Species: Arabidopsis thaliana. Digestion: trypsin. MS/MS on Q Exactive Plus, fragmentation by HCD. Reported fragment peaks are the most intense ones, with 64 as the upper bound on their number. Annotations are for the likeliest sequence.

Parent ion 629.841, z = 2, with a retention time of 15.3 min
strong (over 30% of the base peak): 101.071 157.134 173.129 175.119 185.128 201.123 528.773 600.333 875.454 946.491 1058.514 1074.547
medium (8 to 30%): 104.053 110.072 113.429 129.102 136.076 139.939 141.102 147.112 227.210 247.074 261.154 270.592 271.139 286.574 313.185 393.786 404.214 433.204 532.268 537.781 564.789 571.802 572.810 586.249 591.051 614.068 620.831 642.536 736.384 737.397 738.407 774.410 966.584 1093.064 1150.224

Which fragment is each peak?
946.49 [y7], 157.13 [a2], 101.07 [imm Q], 875.45 [y6], 528.77 [y8-H2O^2], 185.13 [b2], 175.12 [y1], 1074.55 [y8], 313.19 [b3], 433.20 [y3], 774.41 [y5], 532.27 [y4], 620.83 [precursor-H2O^2], 537.78 [y8^2]

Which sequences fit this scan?
ALQATK(+114.04)VEER
Confidence in the match: 99%

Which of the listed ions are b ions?
b2 and b3.

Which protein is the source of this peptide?
RGG repeats nuclear RNA binding protein B (RGGB, O23593), residues 231 to 240; it is shared, with other genes numbering 5.

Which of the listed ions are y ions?
y1, y3, y4, y5, y6, y7 and y8.